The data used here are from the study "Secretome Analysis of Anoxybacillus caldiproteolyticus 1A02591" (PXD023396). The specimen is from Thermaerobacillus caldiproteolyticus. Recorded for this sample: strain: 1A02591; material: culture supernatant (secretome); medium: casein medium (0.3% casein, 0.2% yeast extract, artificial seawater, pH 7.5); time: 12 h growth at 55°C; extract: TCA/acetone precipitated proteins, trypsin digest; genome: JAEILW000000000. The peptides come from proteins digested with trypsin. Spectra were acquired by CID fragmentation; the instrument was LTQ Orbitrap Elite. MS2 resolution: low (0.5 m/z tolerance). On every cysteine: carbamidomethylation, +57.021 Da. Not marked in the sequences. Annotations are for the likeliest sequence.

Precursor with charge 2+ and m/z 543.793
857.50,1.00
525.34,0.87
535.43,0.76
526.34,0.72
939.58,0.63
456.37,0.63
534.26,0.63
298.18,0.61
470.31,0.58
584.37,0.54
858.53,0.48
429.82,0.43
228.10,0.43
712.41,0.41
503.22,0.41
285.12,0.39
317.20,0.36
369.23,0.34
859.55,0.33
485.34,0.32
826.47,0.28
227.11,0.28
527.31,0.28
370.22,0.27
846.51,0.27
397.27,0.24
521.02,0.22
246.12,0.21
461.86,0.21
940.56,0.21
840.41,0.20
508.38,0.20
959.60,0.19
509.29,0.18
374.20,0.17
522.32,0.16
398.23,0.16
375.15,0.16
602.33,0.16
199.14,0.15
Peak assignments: 228.10 = b2; 470.31 = b8^2+; 485.34 = b4; 503.22 = y4; 584.37 = b5; 602.33 = y5; 712.41 = b6; 826.47 = b7; 939.58 = b8; 940.56 = b8 M+1
Proposed peptide: VKEQVQNIE, 0.99
Modifications: none; Monoisotopic mass: 1085.5717 Da; Matched intensity: 26%; Backbone bonds with an ion: 6 of 8; From protein: Uncharacterized protein (TIGR00255 family) (HNR31_000819, A0A7V9Z4U1); Neutral mass: 1085.571 Da; Residues whose order the peaks leave open: V1-K2, E3-Q4